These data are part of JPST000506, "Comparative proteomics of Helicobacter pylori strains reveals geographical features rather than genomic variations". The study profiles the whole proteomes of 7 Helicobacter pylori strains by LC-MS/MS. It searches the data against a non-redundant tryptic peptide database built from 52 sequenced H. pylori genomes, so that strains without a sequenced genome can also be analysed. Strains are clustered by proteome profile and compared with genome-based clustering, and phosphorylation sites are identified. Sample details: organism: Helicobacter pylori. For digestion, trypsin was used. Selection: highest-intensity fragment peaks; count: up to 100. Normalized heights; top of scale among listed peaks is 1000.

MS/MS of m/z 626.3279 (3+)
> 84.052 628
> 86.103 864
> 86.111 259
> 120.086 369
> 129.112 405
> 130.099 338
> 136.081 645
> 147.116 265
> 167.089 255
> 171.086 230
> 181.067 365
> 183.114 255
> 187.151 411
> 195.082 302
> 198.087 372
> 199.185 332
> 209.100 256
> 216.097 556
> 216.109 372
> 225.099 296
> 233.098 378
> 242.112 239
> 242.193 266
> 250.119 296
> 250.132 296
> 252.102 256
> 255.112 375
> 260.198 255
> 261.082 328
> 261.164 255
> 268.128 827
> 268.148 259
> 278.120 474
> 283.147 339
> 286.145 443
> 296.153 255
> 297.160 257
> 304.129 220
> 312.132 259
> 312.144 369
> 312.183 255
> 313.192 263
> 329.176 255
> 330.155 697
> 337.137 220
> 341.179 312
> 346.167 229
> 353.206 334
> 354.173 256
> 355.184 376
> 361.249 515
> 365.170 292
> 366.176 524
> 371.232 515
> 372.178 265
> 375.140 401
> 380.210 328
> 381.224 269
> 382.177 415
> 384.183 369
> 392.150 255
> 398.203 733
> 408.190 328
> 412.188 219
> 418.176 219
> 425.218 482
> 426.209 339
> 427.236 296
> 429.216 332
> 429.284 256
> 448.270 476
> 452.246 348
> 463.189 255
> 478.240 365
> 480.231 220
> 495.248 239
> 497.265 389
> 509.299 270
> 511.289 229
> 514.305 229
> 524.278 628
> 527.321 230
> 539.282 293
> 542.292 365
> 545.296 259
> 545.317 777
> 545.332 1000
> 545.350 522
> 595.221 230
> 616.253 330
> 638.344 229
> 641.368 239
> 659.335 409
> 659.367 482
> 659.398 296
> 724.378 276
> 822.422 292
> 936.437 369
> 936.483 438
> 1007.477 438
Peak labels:
147.116 → y1 +K
260.198 → y2 +I
361.249 → y3 +T
448.270 → y4 +S
545.332 → y5 +P
659.367 → y6 +N
822.422 → y7 +Y
936.483 → y8 +N
1007.477 → y9 +A
429.216 → b5
542.292 → b6 +L
527.321 → y5-18
641.368 → y6-18
495.248 → y9-18^2
659.335 → y12-18^2
412.188 → b5-17
524.278 → b6-18
638.344 → b7-17
724.378 → b8-18
514.305 → a6
268.128 → internal PST-18
286.145 → internal PST
463.189 → internal ANYN
Proposed sequence: VGGNTLLSQANYNPSTIK
Probability correct: 99%
Mods: none
Calculated mass: 1875.9690 Da
Intensity explained: 25%
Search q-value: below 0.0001
Residues the ladder does not order: V1-T5, L7-Q9